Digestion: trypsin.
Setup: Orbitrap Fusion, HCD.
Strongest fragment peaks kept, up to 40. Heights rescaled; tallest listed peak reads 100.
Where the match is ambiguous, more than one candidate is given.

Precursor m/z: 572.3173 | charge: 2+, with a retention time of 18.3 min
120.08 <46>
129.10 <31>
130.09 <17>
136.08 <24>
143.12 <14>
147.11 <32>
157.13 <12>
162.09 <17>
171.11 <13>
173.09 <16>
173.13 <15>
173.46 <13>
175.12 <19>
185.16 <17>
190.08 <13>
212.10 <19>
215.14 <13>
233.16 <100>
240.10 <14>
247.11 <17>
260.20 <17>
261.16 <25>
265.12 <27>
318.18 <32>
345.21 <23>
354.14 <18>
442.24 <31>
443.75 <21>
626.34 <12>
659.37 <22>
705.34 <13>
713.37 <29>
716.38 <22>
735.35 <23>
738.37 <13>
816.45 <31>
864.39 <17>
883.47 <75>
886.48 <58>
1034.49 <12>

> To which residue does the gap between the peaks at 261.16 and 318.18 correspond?
Peak-to-peak difference 57.02; matches glycine (G), residue mass 57.02.

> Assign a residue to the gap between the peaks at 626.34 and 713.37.
Spacing 87.03 -> serine (S), residue mass 87.03.

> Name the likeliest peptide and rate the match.
FIGLSHNTVR, 98%

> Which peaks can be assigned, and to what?
175.12  y1
626.34  y5
713.37  y6
883.47  y8
442.24  y8 2+
261.16  b2
318.18  b3
233.16  a2
120.08  imm F

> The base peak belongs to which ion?
The ion a2 accounts for m/z 233.16: the first 2 residues (FI), charge 1+, minus CO.

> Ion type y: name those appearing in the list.
y1, y5, y6 and y8.

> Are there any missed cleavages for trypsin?
Missed sites: 0.